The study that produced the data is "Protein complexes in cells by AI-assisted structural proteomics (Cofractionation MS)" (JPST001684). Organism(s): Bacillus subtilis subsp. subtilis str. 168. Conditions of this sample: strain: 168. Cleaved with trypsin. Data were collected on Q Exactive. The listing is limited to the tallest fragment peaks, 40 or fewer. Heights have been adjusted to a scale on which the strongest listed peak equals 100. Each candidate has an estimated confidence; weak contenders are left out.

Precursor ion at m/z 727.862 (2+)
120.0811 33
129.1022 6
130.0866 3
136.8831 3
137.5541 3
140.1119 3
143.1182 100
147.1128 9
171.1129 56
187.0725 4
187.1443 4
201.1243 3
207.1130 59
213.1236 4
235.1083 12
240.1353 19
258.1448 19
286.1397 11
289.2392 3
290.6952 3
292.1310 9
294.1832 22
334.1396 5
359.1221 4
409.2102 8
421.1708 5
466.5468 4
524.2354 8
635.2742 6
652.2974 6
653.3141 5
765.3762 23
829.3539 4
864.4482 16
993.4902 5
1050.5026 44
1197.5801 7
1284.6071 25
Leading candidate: AVSFGEVLQDDFK
How sure: high
Modified residues: none | Formula: C66H99N15O22 | Calculated mass: 1453.7089 Da | Cleavages seen: 11 of 12 | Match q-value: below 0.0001 | Precursor neutral mass: 1453.709 Da
Fragment matches: 147.11 is y1; 294.18 is y2; 409.21 is y3; 524.24 is y4; 652.30 is y5; 765.38 is y6; 864.45 is y7; 993.49 is y8; 1050.50 is y9; 1197.58 is y10; 1284.61 is y11; 171.11 is b2; 258.14 is b3; 129.10 is y1-H2O; 130.09 is y1-NH3; 635.27 is y5-NH3; 240.14 is b3-H2O; 143.12 is a2; 187.07 is int GE; 207.11 is int SF-CO; 235.11 is int SF; 286.14 is int GEV; 292.13 is int SFG; 334.14 is int FGE; 359.12 is int QDD; 421.17 is int SFGE; 120.08 is F immonium